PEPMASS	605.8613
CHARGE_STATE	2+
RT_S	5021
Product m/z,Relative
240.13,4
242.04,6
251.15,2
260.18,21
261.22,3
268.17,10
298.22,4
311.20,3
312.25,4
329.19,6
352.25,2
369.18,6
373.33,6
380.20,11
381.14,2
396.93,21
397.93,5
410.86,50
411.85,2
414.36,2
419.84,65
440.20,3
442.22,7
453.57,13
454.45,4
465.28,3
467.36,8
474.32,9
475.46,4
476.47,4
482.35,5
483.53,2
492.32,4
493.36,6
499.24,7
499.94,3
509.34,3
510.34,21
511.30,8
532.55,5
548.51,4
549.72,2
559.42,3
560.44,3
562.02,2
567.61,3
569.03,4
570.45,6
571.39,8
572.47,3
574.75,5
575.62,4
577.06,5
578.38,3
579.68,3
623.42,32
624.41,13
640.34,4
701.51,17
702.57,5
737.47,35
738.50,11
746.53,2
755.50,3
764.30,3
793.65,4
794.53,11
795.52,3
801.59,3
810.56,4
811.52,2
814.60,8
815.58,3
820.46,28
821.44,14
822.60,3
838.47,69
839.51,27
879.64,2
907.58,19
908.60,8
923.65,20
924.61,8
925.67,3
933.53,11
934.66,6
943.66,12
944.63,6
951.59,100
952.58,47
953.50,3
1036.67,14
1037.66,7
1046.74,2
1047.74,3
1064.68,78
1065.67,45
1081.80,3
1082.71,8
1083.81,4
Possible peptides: {"[Gln->pyro-Glu]-QREIINTLLK": "confident"}
Elemental formula: C54H95N15O16; Precursor mass error: -0.1 ppm; Matched intensity: 69%; Cleavages seen: 8 of 9; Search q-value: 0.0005; Source protein: PB1 domain-containing protein (mhp683, Q5ZZM4); Taxon: Mesomycoplasma hyopneumoniae; Precursor neutral mass: 1209.708 Da; Order not shown by the fragments: Q1-R2
Peak labels:
240.13	a2
251.15	b2-NH3
260.18	y2
268.17	b2
373.33	y3
380.20	b3-NH3
381.14	b3-NH3 isotope
419.84	b7++
474.32	y4
482.35	a4
492.32	b4-H2O
493.36	b4-NH3
510.34	b4
511.30	b4 isotope
570.45	y5-H2O
571.39	y5-NH3
572.47	y5-NH3 isotope
623.42	b5
624.41	b5 isotope
701.51	y6
702.57	y6 isotope
737.47	b6
738.50	b6 isotope
814.60	y7
815.58	y7 isotope
820.46	b7-H2O
838.47	b7
839.51	b7 isotope
933.53	b8-H2O
943.66	y8
944.63	y8 isotope
951.59	b8
952.58	b8 isotope
1036.67	a9
1046.74	b9-H2O
1047.74	b9-NH3
1064.68	b9
1065.67	b9 isotope
1081.80	y9-H2O
1082.71	y9-NH3
1083.81	y9-NH3 isotope

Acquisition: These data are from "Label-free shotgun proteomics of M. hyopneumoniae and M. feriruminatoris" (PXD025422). The study's record names Mesomycoplasma hyopneumoniae 232 and Mycoplasma feriruminatoris. Sample conditions: strain: 232; material: cells; medium: Hayflick medium without glucose with 0.5% sodium pyruvate; time: 48 h growth. Protease used: trypsin. Recorded with CID fragmentation (instrument: LTQ Orbitrap Velos). Low-resolution MS/MS; allow 0.5 m/z on fragment masses.